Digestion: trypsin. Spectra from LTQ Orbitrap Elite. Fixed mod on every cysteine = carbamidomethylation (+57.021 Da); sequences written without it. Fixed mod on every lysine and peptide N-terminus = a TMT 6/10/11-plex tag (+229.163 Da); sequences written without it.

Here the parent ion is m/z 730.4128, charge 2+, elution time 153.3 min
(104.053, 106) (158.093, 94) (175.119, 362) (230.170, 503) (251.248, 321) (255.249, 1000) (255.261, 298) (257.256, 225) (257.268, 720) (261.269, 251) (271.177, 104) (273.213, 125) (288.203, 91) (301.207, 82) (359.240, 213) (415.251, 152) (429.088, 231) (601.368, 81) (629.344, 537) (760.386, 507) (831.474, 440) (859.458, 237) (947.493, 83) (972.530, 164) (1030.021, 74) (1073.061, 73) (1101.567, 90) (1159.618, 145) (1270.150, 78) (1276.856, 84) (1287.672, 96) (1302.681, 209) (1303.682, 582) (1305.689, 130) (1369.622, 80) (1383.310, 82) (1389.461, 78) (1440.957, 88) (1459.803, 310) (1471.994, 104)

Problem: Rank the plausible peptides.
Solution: ANVDMVLEALR
Estimated confidence: 99%
Also possible: none found

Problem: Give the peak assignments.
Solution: 175.119 [y1], 288.203 [y2], 359.240 [y3], 601.368 [y5], 831.474 [y7], 1159.618 [y10], 301.207 [b1], 415.251 [b2], 629.344 [b4], 760.386 [b5], 859.458 [b6], 972.530 [b7], 1101.567 [b8], 158.093 [y1-NH3], 271.177 [y2-NH3], 273.213 [a1], 104.053 [immonium M], 230.170 [intact tag]

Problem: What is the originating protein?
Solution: Alanine--glyoxylate aminotransferase (A0A3Q2GMP5), residues 370 to 380 (shared; other genes: 1).

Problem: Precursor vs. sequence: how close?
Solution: +2.9 ppm, based on a calculated m/z of 730.4106.

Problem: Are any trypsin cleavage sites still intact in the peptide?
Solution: Count: 0.

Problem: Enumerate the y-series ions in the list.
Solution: y1, y2, y3, y5, y7 and y10.